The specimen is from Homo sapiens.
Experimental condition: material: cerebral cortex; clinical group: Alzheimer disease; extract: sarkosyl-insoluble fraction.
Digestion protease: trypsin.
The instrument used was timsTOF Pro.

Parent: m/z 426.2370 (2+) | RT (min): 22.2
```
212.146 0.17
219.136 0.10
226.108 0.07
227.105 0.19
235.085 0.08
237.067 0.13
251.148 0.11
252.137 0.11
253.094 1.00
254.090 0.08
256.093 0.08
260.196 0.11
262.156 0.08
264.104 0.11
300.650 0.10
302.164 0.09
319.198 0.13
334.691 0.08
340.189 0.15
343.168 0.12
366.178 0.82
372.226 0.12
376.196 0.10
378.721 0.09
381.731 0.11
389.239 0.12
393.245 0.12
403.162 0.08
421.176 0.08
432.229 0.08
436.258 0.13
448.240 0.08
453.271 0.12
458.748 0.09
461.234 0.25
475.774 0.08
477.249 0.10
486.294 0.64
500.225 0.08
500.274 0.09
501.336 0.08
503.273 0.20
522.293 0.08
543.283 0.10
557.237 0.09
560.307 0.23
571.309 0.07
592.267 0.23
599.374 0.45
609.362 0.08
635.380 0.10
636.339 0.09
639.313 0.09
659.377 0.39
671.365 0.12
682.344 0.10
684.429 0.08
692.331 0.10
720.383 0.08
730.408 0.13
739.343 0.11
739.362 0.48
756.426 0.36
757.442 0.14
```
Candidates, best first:
* DHLPELK | 0.75
Precursor neutral mass: 850.459 Da
Fragment assignments:
235.085	b2-H2O
253.094	b2
260.196	y2
340.189	internal LPE
366.178	b3
389.239	y3
453.271	internal LPEL
477.249	internal HLPE
486.294	y4
592.267	b5
599.374	y5